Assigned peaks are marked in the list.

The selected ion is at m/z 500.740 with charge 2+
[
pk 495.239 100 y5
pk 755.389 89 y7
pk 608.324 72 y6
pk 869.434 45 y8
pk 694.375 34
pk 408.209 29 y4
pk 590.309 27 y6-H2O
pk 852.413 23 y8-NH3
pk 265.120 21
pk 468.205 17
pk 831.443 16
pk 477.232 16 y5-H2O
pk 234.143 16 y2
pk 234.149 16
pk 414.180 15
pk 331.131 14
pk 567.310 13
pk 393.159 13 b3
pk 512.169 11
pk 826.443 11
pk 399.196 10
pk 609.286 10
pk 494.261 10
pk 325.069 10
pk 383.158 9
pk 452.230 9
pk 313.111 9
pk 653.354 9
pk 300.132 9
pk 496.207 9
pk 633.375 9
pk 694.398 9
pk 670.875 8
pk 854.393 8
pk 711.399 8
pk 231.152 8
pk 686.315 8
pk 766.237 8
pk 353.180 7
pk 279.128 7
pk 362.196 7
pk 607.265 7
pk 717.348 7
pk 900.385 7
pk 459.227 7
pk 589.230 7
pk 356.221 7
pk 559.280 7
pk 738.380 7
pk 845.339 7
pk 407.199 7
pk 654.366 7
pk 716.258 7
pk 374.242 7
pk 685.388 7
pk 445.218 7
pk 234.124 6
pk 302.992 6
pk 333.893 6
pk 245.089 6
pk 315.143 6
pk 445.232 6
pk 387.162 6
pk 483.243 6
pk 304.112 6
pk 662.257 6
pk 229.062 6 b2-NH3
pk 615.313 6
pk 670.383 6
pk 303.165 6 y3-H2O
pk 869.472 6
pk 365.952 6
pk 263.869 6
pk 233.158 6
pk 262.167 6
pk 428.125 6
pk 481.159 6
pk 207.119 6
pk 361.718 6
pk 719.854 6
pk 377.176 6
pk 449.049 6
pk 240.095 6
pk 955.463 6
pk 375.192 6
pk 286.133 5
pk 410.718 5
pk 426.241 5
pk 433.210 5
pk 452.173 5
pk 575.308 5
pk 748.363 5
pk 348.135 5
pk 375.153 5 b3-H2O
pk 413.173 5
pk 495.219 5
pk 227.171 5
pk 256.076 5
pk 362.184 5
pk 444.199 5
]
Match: MNFLSSSSK
Reliability: 99%
PTMs: none
Chemical formula: C42H69N11O15S
Monoisotopic mass: 999.4695 Da
Backbone bonds with an ion: 6 of 8
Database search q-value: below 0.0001
Measured neutral mass: 999.465 Da

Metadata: The sample was sourced from Schizosaccharomyces pombe 927. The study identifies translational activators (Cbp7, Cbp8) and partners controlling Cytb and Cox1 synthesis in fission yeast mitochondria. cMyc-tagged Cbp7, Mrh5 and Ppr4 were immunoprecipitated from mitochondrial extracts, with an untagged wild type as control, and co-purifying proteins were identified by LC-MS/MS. Anti-cMyc immunoprecipitation from mitochondria (Mg2+), short SDS-PAGE migration, Coomassie staining, in-gel trypsin digestion; nanoElute C18 Aurora column 100 min gradient, timsTOF Pro PASEF DDA, m/z 100-1700. Sample conditions: material: mitochondria; extract: anti-cMyc immunoprecipitate. The digestion used trypsin. Spectra from timsTOF Pro.